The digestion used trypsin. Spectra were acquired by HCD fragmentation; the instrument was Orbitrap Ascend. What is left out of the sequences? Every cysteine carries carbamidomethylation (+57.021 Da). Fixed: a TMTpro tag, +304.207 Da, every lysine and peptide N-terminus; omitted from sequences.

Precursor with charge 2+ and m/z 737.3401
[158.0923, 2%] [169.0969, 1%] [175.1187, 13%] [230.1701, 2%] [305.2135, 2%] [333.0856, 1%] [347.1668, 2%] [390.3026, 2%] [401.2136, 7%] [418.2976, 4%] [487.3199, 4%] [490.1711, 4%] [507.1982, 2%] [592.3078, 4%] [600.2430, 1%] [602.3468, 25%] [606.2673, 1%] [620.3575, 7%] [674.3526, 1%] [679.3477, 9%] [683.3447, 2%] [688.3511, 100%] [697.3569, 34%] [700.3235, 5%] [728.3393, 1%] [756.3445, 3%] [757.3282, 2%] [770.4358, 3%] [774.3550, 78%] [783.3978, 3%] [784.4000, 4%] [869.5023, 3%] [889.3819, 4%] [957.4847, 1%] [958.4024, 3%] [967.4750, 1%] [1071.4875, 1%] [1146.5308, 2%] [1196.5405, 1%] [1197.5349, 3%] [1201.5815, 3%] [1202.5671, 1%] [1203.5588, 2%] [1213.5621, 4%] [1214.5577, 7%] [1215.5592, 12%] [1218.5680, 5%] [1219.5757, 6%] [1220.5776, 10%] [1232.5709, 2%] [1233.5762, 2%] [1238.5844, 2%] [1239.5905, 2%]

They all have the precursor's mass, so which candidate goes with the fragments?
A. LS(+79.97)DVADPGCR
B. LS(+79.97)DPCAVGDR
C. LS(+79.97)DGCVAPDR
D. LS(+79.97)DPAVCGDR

Select D (LS(+79.97)DPAVCGDR). Matching the b and y ions to the spectrum gives 5 for A, 6 for B, 5 for C and 9 for D.

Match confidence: high, 99%
Ions assigned:
688.3511	precursor-H3PO4^2
774.3550	y7
602.3468	b3-H3PO4
175.1187	y1
700.3235	b3
487.3199	b2-H3PO4
889.3819	y8
418.2976	b1
490.1711	y4-NH3
1201.5815	b9-H3PO4
756.3445	y7-H2O
958.4024	y9-H3PO4
869.5023	b6-H3PO4
770.4358	b5-H3PO4
757.3282	y7-NH3
305.2135	intact tag
390.3026	a1
507.1982	y4
158.0923	y1-NH3
347.1668	y3
728.3393	precursor-H2O^2
333.0856	CGD internal
606.2673	y5
600.2430	PAVCGD internal
967.4750	b6
169.0969	PA internal